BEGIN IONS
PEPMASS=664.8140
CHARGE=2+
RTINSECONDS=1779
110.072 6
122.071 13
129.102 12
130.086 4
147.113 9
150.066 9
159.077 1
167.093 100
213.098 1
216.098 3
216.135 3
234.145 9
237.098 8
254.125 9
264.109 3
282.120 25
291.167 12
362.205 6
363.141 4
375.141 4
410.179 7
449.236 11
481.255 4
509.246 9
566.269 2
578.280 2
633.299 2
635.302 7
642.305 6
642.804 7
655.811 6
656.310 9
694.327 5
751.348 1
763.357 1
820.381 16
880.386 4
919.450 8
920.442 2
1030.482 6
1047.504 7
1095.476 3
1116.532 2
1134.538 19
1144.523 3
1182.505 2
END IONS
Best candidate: H(+57.02)SQVGQGESAGSK (moderate) / (+57.02)-HSQVGQGESAGSK (very weak)
Taxon: Homo sapiens
Peak assignments (best match): imm(H) = 110.072, y1-H2O = 129.102, y1-NH3 = 130.086, y1 = 147.113, int. SA = 159.077, a1 = 167.093, int. SQ = 216.098, y2-H2O = 216.135, y2 = 234.145, a2 = 254.125, b2-H2O = 264.109, b2 = 282.120, y3 = 291.167, y4 = 362.205, b3 = 410.179, y5 = 449.236, a4 = 481.255, b4 = 509.246, b5 = 566.269, y6 = 578.280, y7 = 635.302, precursor-H2O^2+ = 655.811, precursor-H2O^2+ iso1 = 656.310, b6 = 694.327, b7 = 751.348, y8 = 763.357, y9 = 820.381, b8 = 880.386, y10 = 919.450, y11-NH3 = 1030.482, y11 = 1047.504, b11 = 1095.476, y12-H2O = 1116.532, y12 = 1134.538, b12 = 1182.505

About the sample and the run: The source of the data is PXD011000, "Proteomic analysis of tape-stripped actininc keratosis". Species of origin: Homo sapiens. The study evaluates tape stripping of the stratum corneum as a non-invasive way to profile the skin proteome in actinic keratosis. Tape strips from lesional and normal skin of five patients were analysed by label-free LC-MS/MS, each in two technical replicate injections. Sample details: material: skin stratum corneum (tape strip); clinical group: actinic keratosis lesion. Proteolysis: trypsin. Measured on Q Exactive (HCD).